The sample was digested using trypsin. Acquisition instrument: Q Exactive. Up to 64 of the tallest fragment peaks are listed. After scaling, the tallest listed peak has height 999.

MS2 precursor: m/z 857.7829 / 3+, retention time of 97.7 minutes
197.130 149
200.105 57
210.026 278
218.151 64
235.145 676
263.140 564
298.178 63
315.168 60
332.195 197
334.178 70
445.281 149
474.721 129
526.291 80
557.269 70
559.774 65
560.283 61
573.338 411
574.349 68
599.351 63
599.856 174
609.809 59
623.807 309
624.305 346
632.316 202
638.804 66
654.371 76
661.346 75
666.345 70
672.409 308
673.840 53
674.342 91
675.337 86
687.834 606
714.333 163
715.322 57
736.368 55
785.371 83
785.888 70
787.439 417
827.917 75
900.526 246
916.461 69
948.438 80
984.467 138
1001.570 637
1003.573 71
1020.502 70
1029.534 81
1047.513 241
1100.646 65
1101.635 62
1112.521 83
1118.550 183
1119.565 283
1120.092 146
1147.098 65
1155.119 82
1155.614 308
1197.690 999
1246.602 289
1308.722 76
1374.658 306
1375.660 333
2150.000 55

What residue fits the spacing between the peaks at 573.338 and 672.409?
A difference of 99.071 is observed; it matches valine (V), residue mass 99.068.

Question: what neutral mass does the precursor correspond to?
2570.327 Da, the result of (m/z minus 1.00728) times 3.

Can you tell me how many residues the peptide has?
Residue count: 25.

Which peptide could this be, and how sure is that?
VYAGADHPHVAQQPVTLDVGALNAK - 99%

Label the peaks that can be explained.
218.151: y2
332.195: y3
445.281: y4
573.338: y6
672.409: y7
787.439: y8
900.526: y9
1001.570: y10
1100.646: y11
1197.690: y12
599.351: y12^2+
1155.119: y23^2+
263.140: b2
334.178: b3
714.333: b7
948.438: b9
474.721: b9^2+
1047.513: b10
1118.550: b11
559.774: b11^2+
1246.602: b12
623.807: b12^2+
1374.658: b13
687.834: b13^2+
736.368: b14^2+
785.888: b15^2+
315.168: y3-17
1308.722: y13-17
654.371: y13-18^2+
827.917: b16-17^2+
235.145: a2
197.130: internal-PV
200.105: internal-AQ
298.178: internal-PVT
526.291: internal-PVTLD
661.346: internal-PHVAQQ
624.305: b12^2+ isotope
1375.660: b13 isotope

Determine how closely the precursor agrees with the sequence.
Theoretical m/z 857.7820; mass error +1.1 ppm.

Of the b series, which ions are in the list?
b2, b3, b7, b9, b10, b11, b12, b13, b14 and b15.

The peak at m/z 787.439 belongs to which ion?
You are looking at y8 at m/z 787.439, which corresponds to the last 8 residues (DVGALNAK), charge 1+.